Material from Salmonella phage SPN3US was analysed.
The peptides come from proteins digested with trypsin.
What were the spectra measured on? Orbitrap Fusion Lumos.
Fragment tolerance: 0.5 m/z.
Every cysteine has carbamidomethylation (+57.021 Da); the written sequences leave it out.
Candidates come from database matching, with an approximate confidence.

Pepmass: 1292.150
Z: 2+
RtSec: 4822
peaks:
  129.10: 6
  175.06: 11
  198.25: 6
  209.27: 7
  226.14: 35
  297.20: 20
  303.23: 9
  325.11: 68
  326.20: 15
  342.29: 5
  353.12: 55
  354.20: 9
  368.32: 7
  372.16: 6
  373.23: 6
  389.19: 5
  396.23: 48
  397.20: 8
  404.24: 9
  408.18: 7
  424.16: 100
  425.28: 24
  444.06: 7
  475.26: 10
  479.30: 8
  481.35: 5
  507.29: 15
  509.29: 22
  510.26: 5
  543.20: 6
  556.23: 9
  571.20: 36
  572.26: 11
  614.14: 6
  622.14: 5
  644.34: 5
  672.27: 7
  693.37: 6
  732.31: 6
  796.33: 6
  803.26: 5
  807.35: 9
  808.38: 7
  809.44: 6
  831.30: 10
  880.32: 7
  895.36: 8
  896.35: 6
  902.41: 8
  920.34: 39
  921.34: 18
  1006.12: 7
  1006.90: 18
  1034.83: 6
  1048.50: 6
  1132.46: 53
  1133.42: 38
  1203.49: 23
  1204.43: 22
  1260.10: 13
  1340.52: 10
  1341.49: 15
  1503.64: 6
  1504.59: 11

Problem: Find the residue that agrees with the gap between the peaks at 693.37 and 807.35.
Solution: A gap of 113.98 fits asparagine (N), residue mass 114.04.

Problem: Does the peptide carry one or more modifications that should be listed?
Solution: No, none.

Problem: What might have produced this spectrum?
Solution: QAGIAMPQVAIYHAPDINAFATGAR (strong)

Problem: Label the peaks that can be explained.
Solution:
m/z 424.16: b5-17
m/z 353.12: b4-17
m/z 1132.46: y11
m/z 920.34: y9
m/z 1133.42: y11 13C
m/z 425.28: b5-17 13C
m/z 1203.49: y12
m/z 1204.43: y12 13C
m/z 1006.90: y19^2+
m/z 921.34: y9 13C
m/z 175.06: y1
m/z 1340.52: y13
m/z 475.26: y5
m/z 354.20: b4-17 13C
m/z 807.35: y8
m/z 404.24: y4
m/z 902.41: y9-18
m/z 693.37: y7
m/z 1503.64: y14
m/z 896.35: b9
m/z 622.14: y6

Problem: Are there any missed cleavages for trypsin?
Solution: Missed cleavages: none.

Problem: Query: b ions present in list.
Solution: b9.

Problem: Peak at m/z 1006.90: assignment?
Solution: The ion y19^2+ gives the peak at m/z 1006.90; it corresponds to the last 19 residues (PQVAIYHAPDINAFATGAR), charge 2+.